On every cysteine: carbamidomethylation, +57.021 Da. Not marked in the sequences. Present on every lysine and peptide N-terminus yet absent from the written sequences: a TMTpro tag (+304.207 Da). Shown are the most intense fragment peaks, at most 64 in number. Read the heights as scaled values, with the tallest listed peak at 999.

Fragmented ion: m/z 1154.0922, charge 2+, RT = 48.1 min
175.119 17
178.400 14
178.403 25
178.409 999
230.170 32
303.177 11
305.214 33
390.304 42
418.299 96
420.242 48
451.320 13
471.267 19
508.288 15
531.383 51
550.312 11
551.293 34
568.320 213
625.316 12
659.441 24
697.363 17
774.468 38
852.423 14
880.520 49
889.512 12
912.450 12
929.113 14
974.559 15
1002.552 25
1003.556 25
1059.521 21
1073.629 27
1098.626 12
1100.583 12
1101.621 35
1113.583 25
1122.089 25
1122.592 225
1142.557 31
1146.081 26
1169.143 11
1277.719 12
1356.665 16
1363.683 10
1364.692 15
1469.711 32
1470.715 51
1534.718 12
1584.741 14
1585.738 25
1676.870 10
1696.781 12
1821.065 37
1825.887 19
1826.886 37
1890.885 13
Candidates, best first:
1) LLQDNNVM(ox)FNTEPPAGAR	secure
Modified residues: oxidation on M8
Formula: C93[13C]7H160N26[15N]2O32S
Calculated mass: 2306.1650 Da
Error: +2.1 ppm
Backbone bonds with an ion: 13 of 17
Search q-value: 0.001
Taxon: Homo sapiens
Ion assignments:
m/z 568.320: y6
m/z 418.299: b1
m/z 1470.715: y14-CH4SO M+1
m/z 531.383: b2
m/z 390.304: a1
m/z 774.468: b4
m/z 1826.886: y17-CH4SO M+1
m/z 1101.621: b7
m/z 551.293: y6-NH3
m/z 305.214: cleaved tag
m/z 1469.711: y14-CH4SO
m/z 1142.557: y11-CH4SO
m/z 1073.629: a7
m/z 1585.738: y15-CH4SO M+1
m/z 1003.556: b6 M+1
m/z 1122.089: prec-CH4SO(2+)
m/z 1002.552: b6
m/z 659.441: b3
m/z 1059.521: y10
m/z 1825.887: y17-CH4SO
m/z 471.267: y5
m/z 175.119: y1
m/z 697.363: y7
m/z 974.559: a6
m/z 1584.741: y15-CH4SO
m/z 912.450: y9
m/z 303.177: y3

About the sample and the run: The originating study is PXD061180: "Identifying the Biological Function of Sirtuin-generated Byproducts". The sample was sourced from Homo sapiens. The sample: strain: HCT116; material: cell lysate; extract: soluble fraction after 48-58 °C heat gradient; multiplexed treatments: water control, O-acetyl-ADP-ribose, ADP-ribose, nicotinamide, NAD, AMP (1 mM each). The proteins had been digested by trypsin. MS2 spectra: HCD, acquired on Orbitrap Fusion Lumos.